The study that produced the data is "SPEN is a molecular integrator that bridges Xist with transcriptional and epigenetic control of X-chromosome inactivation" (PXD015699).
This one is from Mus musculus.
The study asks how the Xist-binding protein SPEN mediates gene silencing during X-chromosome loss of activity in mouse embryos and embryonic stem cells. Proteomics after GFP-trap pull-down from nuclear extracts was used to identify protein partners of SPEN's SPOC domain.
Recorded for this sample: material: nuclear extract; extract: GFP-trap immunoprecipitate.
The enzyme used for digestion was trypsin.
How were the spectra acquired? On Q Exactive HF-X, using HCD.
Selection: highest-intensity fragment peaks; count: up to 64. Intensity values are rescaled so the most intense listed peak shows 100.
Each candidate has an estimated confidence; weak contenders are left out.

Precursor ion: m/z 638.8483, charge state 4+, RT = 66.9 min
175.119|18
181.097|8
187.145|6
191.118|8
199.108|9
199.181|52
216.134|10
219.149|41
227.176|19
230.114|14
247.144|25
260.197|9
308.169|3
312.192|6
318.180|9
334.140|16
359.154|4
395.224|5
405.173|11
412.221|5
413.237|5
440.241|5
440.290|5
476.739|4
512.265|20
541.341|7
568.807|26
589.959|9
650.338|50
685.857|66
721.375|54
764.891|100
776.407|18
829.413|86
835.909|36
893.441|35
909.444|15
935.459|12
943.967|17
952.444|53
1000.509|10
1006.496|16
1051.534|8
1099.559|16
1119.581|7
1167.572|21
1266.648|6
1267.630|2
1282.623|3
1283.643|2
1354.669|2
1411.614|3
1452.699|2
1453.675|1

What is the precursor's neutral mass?
2551.364 Da, obtained as 4 × (m/z − 1.00728).

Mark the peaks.
175.119 → y1
412.221 → y6²⁺
512.265 → y8²⁺
568.807 → y9²⁺
650.338 → y10²⁺
685.857 → y11²⁺
721.375 → y12²⁺
764.891 → y13²⁺
829.413 → y14²⁺
893.441 → y15²⁺
943.967 → y16²⁺
1000.509 → y17²⁺
1099.559 → y19²⁺
227.176 → b2
935.459 → y7-NH3
1006.496 → y8-NH3
1119.581 → y9-NH3
199.181 → a2
181.097 → internal PT-H2O
199.108 → internal PT
230.114 → internal TQ
312.192 → internal PTL
359.154 → internal TQE
413.237 → internal PTLT
440.290 → internal IKPT

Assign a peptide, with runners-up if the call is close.
IIKPTLTQESAAYIAEEYSRLR, near certain
Probable co-eluting peptide: VFAFDAVSKPGMDYELK [z=3] - b2 247.144, y2 260.197, b3 318.180, y8 952.444, y10 1167.572, y11 1266.648, y13 1452.699